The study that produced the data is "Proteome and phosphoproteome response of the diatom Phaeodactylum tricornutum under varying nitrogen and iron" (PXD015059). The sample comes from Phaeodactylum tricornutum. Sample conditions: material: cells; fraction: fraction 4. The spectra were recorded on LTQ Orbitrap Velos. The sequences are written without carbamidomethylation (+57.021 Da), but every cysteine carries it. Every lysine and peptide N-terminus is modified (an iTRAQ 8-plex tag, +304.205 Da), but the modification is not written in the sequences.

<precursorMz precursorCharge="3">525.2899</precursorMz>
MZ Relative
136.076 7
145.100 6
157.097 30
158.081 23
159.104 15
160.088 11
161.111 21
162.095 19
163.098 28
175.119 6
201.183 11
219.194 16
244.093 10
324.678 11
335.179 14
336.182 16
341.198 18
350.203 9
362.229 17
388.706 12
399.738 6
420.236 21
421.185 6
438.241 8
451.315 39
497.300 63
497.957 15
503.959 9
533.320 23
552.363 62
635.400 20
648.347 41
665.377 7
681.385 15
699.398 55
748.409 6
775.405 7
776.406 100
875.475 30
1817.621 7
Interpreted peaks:
y1 +K: 451.315
y2 +T: 552.363
y3 +M[Oxidation]: 699.398
y3^2+: 350.203
y4^2+ +V: 399.738
b1 +D: 420.236
b2 +I: 533.320
b3 +D: 648.347
b4 +Q: 776.406
b5 +V: 875.475
y3-CH4SO: 635.400
y3-H2O: 681.385
y3-H2O^2+: 341.198
a4: 748.409
p-CH4SO^3+: 503.959
int(DQ): 244.093
Plausible peptides:
#1 DIDQVM[Oxidation]TK | 0.90
Modifications: oxidation on M6
Formula: C53[13C]14H116N16[15N]2O22S
Monoisotopic mass: 1572.8643 Da
Share of listed intensity explained: 55%
Cleavages seen: 7 of 7
Precursor neutral mass: 1572.848 Da
Order taken from the database: none